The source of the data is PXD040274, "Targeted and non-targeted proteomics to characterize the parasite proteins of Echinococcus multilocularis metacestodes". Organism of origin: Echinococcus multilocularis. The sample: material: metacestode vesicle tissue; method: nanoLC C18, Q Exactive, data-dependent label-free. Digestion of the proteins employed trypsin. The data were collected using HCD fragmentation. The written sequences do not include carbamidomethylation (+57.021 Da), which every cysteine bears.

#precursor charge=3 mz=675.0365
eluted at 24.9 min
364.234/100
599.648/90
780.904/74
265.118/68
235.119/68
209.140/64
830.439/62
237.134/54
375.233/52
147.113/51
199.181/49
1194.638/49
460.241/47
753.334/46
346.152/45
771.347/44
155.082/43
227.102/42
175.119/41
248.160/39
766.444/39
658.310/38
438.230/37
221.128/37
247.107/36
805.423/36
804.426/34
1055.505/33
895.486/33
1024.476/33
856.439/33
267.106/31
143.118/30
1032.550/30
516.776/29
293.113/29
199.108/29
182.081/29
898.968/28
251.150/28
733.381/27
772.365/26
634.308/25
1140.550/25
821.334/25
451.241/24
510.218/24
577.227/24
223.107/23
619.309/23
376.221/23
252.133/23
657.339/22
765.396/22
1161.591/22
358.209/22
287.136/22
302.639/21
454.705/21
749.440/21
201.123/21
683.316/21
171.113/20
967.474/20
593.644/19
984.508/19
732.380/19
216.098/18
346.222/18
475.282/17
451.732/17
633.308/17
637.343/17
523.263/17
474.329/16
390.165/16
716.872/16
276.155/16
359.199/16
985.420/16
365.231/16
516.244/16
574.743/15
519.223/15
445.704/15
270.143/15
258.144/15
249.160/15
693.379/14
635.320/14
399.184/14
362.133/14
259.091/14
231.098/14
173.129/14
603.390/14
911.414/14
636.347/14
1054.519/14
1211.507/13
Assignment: LLHVSQAIEHEYKVQTK, high, 99%
PTMs: none; Mass error: -1.1 ppm; Intensity explained: 28%; Bond coverage: 14 of 16; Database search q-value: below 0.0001; Taxon: Echinococcus multilocularis; Precursor neutral mass: 2022.088 Da; Order taken from the database: S5-A7
Peak identities: y1 147.11; a2 199.18; y2 248.16; internal-SQA 287.14; b3-H2O 346.22; y3-H2O 358.21; y3-NH3 359.20; b3 364.23; y3 376.22; y4 475.28; y8++ 516.78; y15+++ 599.65; y5 603.39; y16+++ 637.34; b7 749.44; y6 766.44; y13++ 780.90; y14++ 830.44; y7 895.49; y15++ 898.97; y8 1032.55; y9 1161.59